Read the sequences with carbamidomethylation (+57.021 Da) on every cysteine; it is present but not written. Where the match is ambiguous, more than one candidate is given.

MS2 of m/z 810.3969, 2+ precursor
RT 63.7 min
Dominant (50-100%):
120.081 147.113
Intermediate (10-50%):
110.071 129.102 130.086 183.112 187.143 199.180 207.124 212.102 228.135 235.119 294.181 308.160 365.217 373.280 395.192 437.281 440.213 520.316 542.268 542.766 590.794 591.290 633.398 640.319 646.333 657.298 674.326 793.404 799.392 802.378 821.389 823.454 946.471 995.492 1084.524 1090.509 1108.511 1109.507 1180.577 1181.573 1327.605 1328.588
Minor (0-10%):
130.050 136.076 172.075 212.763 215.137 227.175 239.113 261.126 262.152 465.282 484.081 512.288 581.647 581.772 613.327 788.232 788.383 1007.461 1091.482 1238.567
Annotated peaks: imm H (110.071); imm F (120.081); y1-H2O (129.102); y1-NH3 (130.086); y1 (147.113); int. PH-CO (207.124); int. NP (212.102); int. LN (228.135); int. PH (235.119); y2 (294.181); b3-H2O (308.160); y3 (365.217); b4 (440.213); y4 (512.288); y9^2 (542.268); y9^2 iso1 (542.766); y10^2 (590.794); y5 (613.327); a6 (646.333); b6-NH3 (657.298); b6 (674.326); a7 (793.404); y7 (799.392); b7 (821.389); y8 (946.471); b9 (1007.461); b10-H2O (1090.509); b10-NH3 (1091.482); b10 (1108.511); y10 (1180.577); b11-NH3 (1238.567)
Likeliest peptide: (pyro)-QTLNPHFGETFAFK [secure]
Modified residues: cyclisation to pyroglutamate on the N-terminus; Chemical formula: C77H106N18O21; Precursor error: +0.8 ppm; Backbone bonds with an ion: 9 of 13; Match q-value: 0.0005

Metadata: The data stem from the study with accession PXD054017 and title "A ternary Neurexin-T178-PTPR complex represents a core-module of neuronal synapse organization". Species in the dataset: Mus musculus and Rattus norvegicus. Enzyme: trypsin.